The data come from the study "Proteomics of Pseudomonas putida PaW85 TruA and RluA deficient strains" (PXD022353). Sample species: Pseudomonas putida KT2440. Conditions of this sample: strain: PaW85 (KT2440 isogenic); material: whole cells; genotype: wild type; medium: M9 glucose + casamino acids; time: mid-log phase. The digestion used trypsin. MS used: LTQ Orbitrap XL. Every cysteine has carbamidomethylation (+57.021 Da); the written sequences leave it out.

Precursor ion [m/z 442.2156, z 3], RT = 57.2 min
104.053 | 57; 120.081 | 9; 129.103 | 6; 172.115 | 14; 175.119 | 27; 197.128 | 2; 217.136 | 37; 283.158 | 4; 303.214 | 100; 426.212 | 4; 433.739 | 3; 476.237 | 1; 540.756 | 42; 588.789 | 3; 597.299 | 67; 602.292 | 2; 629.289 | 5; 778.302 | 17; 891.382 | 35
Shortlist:
- MLERDDFDKR (0.99)
Theoretical neutral mass: 1323.6241 Da
Error: +0.6 ppm
Cleavages seen: 6 of 9
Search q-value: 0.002
Protein: Tyrosine--tRNA ligase (tyrS, Q88QQ2)
Protein's organism: Pseudomonas putida
Residues the ladder does not order: R4-D6, F7-D8
Peak assignments: 303.214 y2; 597.299 y9++; 104.053 imm(M); 540.756 y8++; 217.136 a2; 175.119 y1; 120.081 imm(F); 283.158 y4++; 588.789 y9-NH3++; 476.237 y7++